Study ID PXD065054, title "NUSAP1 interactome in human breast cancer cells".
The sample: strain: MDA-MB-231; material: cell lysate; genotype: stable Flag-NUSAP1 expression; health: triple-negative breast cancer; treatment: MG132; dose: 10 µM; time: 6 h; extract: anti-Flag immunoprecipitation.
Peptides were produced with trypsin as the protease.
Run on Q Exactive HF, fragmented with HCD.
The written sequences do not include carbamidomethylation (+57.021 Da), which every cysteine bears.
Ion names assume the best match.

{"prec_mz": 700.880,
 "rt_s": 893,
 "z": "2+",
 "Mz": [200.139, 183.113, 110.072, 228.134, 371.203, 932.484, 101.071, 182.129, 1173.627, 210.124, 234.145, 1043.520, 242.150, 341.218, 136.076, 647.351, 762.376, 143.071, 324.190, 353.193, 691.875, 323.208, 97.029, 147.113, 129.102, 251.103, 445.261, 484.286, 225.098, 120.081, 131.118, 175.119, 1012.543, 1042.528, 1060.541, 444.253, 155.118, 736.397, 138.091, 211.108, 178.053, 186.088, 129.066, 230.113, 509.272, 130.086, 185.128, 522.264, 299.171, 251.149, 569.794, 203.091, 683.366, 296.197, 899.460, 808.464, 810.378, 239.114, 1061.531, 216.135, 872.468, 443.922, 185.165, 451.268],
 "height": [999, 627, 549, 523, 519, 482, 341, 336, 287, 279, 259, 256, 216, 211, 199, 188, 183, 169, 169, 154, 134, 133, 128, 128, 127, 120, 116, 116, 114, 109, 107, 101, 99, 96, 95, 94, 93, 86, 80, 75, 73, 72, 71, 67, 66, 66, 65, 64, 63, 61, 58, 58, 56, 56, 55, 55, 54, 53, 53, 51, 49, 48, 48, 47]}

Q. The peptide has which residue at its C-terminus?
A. Residue: lysine (K).

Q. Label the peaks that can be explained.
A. 101.071 is a1, 110.072 is imm(H), 129.102 is y1-H2O, 130.086 is y1-NH3, 136.076 is imm(Y), 147.113 is y1, 186.088 is int QG, 200.139 is a2, 210.124 is b2-H2O, 211.108 is b2-NH3, 216.135 is y2-H2O, 225.098 is int HS, 228.134 is b2, 234.145 is y2, 242.150 is int LQ, 251.149 is int LH, 299.171 is int LQG, 323.208 is b3-H2O, 324.190 is b3-NH3, 341.218 is b3, 353.193 is y3-H2O, 371.203 is y3, 451.268 is b4-H2O, 484.286 is y4, 509.272 is b5-NH3, 522.264 is y9-NH3++, 647.351 is y5, 691.875 is precursor-H2O++, 736.397 is b7-H2O, 762.376 is y6, 899.460 is b8-H2O, 932.484 is y8, 1012.543 is b9-H2O, 1042.528 is y9-H2O, 1043.520 is y9-NH3, 1060.541 is y9, 1173.627 is y10

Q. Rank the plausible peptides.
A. QVLQGLDYLHSK 0.99

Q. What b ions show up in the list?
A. b2 and b3.

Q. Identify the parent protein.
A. SRSF protein kinase 2 (SRPK2, P78362), residues 196 to 207.